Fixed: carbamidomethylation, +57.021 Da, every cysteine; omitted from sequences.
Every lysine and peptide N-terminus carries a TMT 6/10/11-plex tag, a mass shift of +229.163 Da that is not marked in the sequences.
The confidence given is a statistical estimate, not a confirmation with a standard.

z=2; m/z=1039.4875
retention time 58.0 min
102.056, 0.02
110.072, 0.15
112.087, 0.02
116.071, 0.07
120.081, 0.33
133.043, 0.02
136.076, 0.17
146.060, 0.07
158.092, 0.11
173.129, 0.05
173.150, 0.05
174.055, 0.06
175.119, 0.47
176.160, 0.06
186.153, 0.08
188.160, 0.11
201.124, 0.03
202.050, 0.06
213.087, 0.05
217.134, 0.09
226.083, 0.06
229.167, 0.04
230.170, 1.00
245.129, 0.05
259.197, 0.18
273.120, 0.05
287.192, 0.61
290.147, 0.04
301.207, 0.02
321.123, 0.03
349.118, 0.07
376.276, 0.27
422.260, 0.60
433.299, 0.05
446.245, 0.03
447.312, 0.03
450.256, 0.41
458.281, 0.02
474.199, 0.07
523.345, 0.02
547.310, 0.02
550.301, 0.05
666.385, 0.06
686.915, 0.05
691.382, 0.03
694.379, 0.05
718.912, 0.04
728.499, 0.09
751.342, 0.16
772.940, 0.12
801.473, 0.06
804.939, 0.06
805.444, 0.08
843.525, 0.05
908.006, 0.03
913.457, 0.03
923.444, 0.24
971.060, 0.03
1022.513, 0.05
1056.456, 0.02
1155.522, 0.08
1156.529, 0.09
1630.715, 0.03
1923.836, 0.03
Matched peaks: tag ion (230.17) | b1 (287.19) | a2 (422.26) | y1 (175.12) | b2 (450.26) | F immonium (120.08) | b6 (923.44) | a1 (259.20) | Y immonium (136.08) | y5-NH3 (751.34) | y1-NH3 (158.09) | y8 isotope (1156.53) | internal PF-CO (217.13) | y8 (1155.52) | internal PFND (474.20) | a4 (666.39) | b7 (1022.51) | b4 (694.38) | y2-NH3 (273.12) | y4 (550.30) | internal PF (245.13) | y2 (290.15) | y7 (1056.46) | b3 (547.31) | C(cam) immonium (133.04) | R-NH3 immonium (112.09)
Best hit: GYPFNDVCQW(diox)FIDR
Chance of being right: 90%
Modified residues: dioxidation on W10
Molecular formula: C92[13C]4H133N22[15N]O27S
Theoretical neutral mass: 2076.9567 Da
Mass error: +1.8 ppm
Intensity explained: 70%
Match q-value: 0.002
Neutral mass: 2076.960 Da

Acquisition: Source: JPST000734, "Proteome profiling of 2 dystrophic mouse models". Sample species: Mus musculus. Sample details: strain: C57BL/6 background; material: tibialis anterior muscle; health: mixed: healthy and Duchenne muscular dystrophy models; time: 16 weeks of age; multiplexed genotypes: wild type, mdx, mdx52 (3 mice each); fraction: IEF fraction 31. The sample was digested using trypsin. Which instrument and fragmentation? Q Exactive and HCD.